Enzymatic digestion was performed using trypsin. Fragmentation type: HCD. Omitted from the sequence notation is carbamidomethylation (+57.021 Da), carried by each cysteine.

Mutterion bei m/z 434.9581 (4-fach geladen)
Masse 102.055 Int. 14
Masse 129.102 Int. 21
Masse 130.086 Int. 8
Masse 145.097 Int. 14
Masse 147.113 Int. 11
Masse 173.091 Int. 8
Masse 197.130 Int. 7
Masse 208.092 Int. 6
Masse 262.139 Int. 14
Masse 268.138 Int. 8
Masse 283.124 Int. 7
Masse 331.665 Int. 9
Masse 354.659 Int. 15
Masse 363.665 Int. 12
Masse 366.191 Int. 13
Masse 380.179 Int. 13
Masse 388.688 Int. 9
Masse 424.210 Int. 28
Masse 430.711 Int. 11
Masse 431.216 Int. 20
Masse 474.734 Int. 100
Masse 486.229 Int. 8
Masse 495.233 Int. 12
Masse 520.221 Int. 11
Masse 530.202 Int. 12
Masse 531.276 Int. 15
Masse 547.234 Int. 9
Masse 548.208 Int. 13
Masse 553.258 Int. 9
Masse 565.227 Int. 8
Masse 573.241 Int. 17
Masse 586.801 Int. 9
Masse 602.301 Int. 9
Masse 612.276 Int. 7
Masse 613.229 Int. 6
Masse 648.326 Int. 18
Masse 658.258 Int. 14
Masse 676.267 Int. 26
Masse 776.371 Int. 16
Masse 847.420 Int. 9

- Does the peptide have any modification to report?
  Yes, it is modified: oxidation on M3.

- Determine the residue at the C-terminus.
  K = lysine.

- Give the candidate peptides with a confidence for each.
  ERM(ox)DQITAQKEEDK
Confidence: 99%
Alternatives: nothing close

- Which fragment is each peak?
  474.73: y8^2+
424.21: y7^2+
676.27: b5
129.10: y1-H2O
648.33: y5
776.37: y6
531.28: y9^2+
102.06: a1
145.10: internal TA-CO
262.14: y2
658.26: b5-H2O
548.21: b4
380.18: y6-NH3^2+
530.20: b4-H2O
520.22: y4
147.11: y1
586.80: y10-NH3^2+
847.42: y7
388.69: y6^2+
173.09: internal TA
130.09: y1-NH3
268.14: b2-H2O
612.28: b5-CH4SO
208.09: b3-H2O^2+

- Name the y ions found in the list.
  y1, y2, y4, y5, y6, y7, y8 and y9.

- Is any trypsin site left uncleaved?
  After R2 and K10; 2 in total.

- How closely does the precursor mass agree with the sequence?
  The error is -0.8 ppm, given a calculated m/z of 434.9584.